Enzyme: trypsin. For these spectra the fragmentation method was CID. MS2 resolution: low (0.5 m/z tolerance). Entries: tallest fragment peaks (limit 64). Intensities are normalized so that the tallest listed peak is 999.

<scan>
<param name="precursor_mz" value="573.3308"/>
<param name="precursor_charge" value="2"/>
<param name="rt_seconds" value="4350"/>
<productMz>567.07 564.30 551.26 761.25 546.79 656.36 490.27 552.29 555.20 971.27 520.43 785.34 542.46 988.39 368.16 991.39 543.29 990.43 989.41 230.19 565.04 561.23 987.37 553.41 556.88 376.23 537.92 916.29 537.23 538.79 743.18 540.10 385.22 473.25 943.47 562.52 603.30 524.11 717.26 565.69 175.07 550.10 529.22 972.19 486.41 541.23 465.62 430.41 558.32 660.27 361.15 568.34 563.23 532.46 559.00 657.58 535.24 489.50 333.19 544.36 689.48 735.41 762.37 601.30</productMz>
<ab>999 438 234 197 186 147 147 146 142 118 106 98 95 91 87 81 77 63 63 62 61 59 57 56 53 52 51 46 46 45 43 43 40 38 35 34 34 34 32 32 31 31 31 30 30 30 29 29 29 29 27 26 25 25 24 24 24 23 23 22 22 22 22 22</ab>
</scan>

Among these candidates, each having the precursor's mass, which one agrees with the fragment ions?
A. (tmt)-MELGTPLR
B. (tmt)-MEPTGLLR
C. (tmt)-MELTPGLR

A fits best. Series b and y, matched ions: 12 for A, 7 for B and 8 for C.

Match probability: 0.99
Identified fragments:
m/z 175.07: y1
m/z 333.19: a1
m/z 361.15: b1
m/z 368.16: y3-NH3
m/z 385.22: y3
m/z 490.27: b2
m/z 564.30: precursor-H2O++
m/z 603.30: b3
m/z 656.36: y6
m/z 660.27: b4
m/z 761.25: b5
m/z 762.37: b5 iso1
m/z 785.34: y7
m/z 971.27: b7
m/z 972.19: b7 iso1